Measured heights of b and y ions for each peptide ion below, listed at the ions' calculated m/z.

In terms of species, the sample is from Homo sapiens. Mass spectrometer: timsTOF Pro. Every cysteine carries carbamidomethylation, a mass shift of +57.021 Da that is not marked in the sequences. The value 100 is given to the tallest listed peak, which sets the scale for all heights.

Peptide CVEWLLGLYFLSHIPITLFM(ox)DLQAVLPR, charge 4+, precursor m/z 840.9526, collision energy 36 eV
385.256 , 58.5 y3
389.149 , 90.2 b3
484.324 , 69.9 y4
555.361 , 100.0 y5
683.420 , 39.8 y6
688.312 , 82.9 b5
801.396 , 7.3 b6
858.418 , 43.1 b7
911.531 , 61.8 y8
1078.584 , 90.2 b18++

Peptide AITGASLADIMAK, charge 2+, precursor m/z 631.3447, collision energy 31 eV
286.176 , 18.9 b3
343.198 , 17.9 b4
349.190 , 13.9 y3
414.235 , 21.5 b5
462.274 , 43.4 y4
501.267 , 27.5 b6
577.301 , 17.6 y5
614.351 , 24.8 b7
648.339 , 100.0 y6
761.423 , 65.2 y7
800.415 , 24.5 b9
848.455 , 20.9 y8
913.499 , 26.1 b10
919.492 , 12.2 y9
976.513 , 28.1 y10
1077.561 , 19.5 y11

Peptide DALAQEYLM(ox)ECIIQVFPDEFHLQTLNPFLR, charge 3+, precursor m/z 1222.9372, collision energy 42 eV
300.155 , 82.9 b3
499.251 , 44.1 b5
628.294 , 65.8 b6
791.357 , 100.0 b7
863.949 , 83.8 y14++
937.483 , 72.1 y15++

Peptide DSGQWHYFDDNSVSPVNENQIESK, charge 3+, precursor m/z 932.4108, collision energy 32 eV
476.271 , 27.5 y4
481.233 , 51.4 y8++
574.226 , 61.3 b5
579.293 , 79.6 y10++
604.330 , 47.2 y5
622.810 , 64.8 y11++
672.344 , 60.5 y12++
683.260 , 83.1 b11++
715.860 , 41.6 y13++
726.776 , 90.9 b12++
772.881 , 86.6 y14++
776.310 , 69.7 b13++
819.826 , 100.0 b14++
847.416 , 14.8 y7
868.353 , 33.8 b15++
917.887 , 76.1 b16++
961.442 , 30.3 y17++
961.458 , 22.5 y8
1021.416 , 30.3 b8
1039.430 , 47.2 b18++
1060.527 , 33.1 y9
1111.503 , 47.9 y19++
1157.580 , 72.6 y10
1244.612 , 56.3 y11
1343.680 , 59.9 y12

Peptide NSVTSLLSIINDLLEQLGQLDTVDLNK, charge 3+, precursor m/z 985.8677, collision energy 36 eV
261.156 , 71.7 y2
374.240 , 17.3 y3
402.198 , 74.0 b4
459.251 , 76.4 y8++
489.230 , 32.3 b5
489.267 , 60.6 y4
588.335 , 87.4 y5
602.314 , 61.4 b6
608.333 , 51.2 y11++
672.362 , 81.1 y12++
689.383 , 48.0 y6
715.398 , 100.0 b7
802.430 , 44.1 b8
804.410 , 39.4 y7
915.515 , 7.1 b9
917.494 , 63.8 y8
964.502 , 57.5 y17++
1021.044 , 85.8 y18++
1028.599 , 74.0 b10
1045.552 , 26.8 y9
1077.586 , 84.2 y19++
1102.574 , 97.6 y10
1121.102 , 79.5 y20++
1177.644 , 86.6 y21++
1215.658 , 46.4 y11
1377.760 , 46.4 y25++
1472.759 , 43.3 y13

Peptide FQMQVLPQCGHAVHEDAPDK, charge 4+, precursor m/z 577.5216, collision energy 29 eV
276.134 , 96.8 b2
359.193 , 84.8 y3
406.183 , 65.9 y7++
407.175 , 31.8 b3
430.230 , 35.9 y4
535.233 , 100.0 b4
545.257 , 60.4 y5
559.765 , 42.8 y10++
588.276 , 42.8 y11++
634.302 , 56.7 b5
668.291 , 50.7 y12++
674.299 , 30.0 y6
732.320 , 47.9 y13++
747.386 , 42.4 b6
748.860 , 41.5 b13++
780.847 , 85.3 y14++
811.358 , 18.4 y7
837.389 , 47.0 y15++
886.923 , 31.3 y16++
910.427 , 26.7 y8
981.464 , 40.1 y9
1118.522 , 31.3 y10
1175.544 , 22.6 y11

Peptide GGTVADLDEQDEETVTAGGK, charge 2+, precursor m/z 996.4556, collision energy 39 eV
216.098 , 30.2 b3
261.156 , 28.2 y3
332.193 , 50.2 y4
386.203 , 16.9 b5
433.241 , 100.0 y5
501.230 , 33.8 b6
614.314 , 48.7 b7
633.357 , 39.0 y7
729.341 , 40.5 b8
762.399 , 10.8 y8
858.384 , 50.8 b9
1134.527 , 38.5 y11

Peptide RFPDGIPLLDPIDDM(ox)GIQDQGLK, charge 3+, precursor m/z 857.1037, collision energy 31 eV
505.295 , 65.3 b9++
516.257 , 30.7 b4
560.304 , 23.3 y5
560.769 , 61.4 y10++
562.809 , 72.2 b10++
573.278 , 46.0 b5
611.335 , 75.6 b11++
674.824 , 27.3 y12++
686.362 , 39.8 b6
688.362 , 33.5 y6
723.351 , 81.2 y13++
780.864 , 63.6 y14++
783.415 , 100.0 b7
801.446 , 36.4 y7
837.406 , 63.1 y15++
858.468 , 56.8 y8
896.499 , 35.8 b8
941.474 , 52.8 b17++
942.475 , 51.7 y17++
1009.583 , 31.8 b9
1124.610 , 11.9 b10
1235.557 , 30.1 y11
1348.641 , 26.7 y12

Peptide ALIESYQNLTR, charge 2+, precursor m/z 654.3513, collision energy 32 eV
276.167 , 35.2 y2
298.213 , 62.0 b3
389.251 , 18.4 y3
427.255 , 33.2 b4
503.294 , 34.8 y4
514.287 , 23.2 b5
631.352 , 38.0 y5
677.350 , 32.4 b6
794.416 , 38.8 y6
805.409 , 35.6 b7
881.448 , 100.0 y7
1010.490 , 20.8 y8
1032.536 , 19.6 b9
1123.574 , 41.6 y9

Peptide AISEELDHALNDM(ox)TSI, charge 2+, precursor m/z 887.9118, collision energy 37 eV
219.134 , 67.2 y2
320.182 , 55.2 y3
467.217 , 78.4 y4
530.246 , 77.6 b5
582.244 , 95.2 y5
696.287 , 95.2 y6
758.357 , 86.4 b7
880.408 , 24.0 y8
895.416 , 42.4 b8
966.453 , 7.2 b9
1079.537 , 100.0 b10
1193.580 , 36.0 b11
1308.607 , 41.6 b12

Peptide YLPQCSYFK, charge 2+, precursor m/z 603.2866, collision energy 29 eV
277.155 , 41.5 b2
294.181 , 64.7 y2
544.277 , 33.0 y4
704.307 , 36.6 y5
749.329 , 25.0 b6
832.366 , 53.1 y6
912.392 , 44.7 b7
929.419 , 100.0 y7
1059.460 , 8.0 b8

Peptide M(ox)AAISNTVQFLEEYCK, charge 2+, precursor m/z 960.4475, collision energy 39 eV
290.117 , 66.3 b3
470.207 , 70.8 y3
728.292 , 84.3 y5
804.392 , 82.0 b8
841.376 , 100.0 y6
988.444 , 55.1 y7

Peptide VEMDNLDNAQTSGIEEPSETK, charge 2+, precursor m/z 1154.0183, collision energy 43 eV
561.288 , 87.9 y5
589.229 , 86.8 b5
690.330 , 48.3 y6
1002.420 , 100.0 b9
1177.558 , 24.2 y11
1318.558 , 9.9 b12